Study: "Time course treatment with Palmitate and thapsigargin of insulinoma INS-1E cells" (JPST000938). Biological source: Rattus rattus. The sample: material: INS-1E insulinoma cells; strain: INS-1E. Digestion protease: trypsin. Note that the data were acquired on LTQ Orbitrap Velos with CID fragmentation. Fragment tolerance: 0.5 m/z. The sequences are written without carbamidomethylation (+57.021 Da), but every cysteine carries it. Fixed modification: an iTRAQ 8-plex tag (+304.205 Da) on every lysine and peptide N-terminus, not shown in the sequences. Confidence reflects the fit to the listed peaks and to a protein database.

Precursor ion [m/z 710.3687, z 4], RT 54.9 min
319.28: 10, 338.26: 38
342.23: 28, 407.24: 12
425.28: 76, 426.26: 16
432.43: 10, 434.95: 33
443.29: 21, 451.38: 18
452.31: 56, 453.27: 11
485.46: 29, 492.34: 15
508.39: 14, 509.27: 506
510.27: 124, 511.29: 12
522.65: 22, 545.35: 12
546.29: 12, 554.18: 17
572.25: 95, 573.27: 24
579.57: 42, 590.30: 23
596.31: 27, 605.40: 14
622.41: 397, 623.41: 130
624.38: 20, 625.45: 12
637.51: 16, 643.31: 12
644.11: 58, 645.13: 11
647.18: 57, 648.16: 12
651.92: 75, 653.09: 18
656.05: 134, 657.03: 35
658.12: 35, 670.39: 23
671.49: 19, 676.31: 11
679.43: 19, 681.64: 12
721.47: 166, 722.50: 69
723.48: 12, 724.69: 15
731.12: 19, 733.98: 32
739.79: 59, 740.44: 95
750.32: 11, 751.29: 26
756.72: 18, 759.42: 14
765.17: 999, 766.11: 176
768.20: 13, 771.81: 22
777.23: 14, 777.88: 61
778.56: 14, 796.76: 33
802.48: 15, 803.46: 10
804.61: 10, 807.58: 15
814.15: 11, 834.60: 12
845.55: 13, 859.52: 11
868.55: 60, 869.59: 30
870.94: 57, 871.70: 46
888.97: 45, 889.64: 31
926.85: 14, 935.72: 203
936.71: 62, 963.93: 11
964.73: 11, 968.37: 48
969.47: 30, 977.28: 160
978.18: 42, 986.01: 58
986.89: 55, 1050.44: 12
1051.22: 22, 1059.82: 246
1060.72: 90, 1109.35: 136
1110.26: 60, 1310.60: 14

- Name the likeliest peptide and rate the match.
  KCFIEEIPDETM[Oxidation]VIGNYR
Probability: 99%
Lower-ranked matches: none close

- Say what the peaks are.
  m/z 338.26: y2
m/z 452.31: y3
m/z 509.27: y4
m/z 622.41: y5
m/z 721.47: y6
m/z 868.55: y7
m/z 485.46: y8(2+)
m/z 656.05: y11(2+)
m/z 579.57: b4(2+)
m/z 644.11: b5(2+)
m/z 765.17: b7(2+)
m/z 935.72: b10(2+)
m/z 986.01: b11(2+)
m/z 1059.82: b12(2+)
m/z 1109.35: b13(2+)
m/z 977.28: b11-18(2+)
m/z 453.27: y3+i
m/z 510.27: y4+i
m/z 623.41: y5+i
m/z 722.50: y6+i

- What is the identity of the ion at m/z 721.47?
  mz=721.47; ion=y6; description=the last 6 residues (VIGNYR), charge 1+

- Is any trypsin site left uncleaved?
  1 found, after K1.

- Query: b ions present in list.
  b4, b5, b7, b10, b11, b12 and b13.